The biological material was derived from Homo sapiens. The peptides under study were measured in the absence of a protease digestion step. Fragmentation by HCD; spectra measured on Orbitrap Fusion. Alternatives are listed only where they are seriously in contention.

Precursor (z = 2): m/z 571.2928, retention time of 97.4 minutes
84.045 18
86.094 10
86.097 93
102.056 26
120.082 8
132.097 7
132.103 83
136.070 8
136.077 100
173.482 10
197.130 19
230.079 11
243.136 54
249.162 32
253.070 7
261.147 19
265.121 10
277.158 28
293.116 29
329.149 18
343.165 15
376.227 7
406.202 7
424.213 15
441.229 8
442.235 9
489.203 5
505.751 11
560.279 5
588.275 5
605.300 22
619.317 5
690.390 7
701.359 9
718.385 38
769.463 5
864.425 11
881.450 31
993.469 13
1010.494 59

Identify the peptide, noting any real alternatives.
YLVNDIYEL [0.99]

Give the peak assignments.
imm E-H2O at 84.045, imm L/I at 86.097, imm E at 102.056, y1 at 132.103, imm Y at 136.077, internal-ND at 230.079, y2-H2O at 243.136, a2 at 249.162, y2 at 261.147, internal-YE-CO at 265.121, b2 at 277.158, internal-YE at 293.116, internal-VND at 329.149, internal-NDI at 343.165, b3 at 376.227, y3-H2O at 406.202, y3 at 424.213, internal-LVND at 442.235, b5-NH3 at 588.275, b5 at 605.300, a6 at 690.390, b6-NH3 at 701.359, b6 at 718.385, b7-NH3 at 864.425, b7 at 881.450, b8-NH3 at 993.469, b8 at 1010.494

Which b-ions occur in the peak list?
b2, b3, b5, b6, b7 and b8.

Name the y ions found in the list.
y1, y2 and y3.

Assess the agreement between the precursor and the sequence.
Theory gives m/z 571.2924; the error is then +0.7 ppm.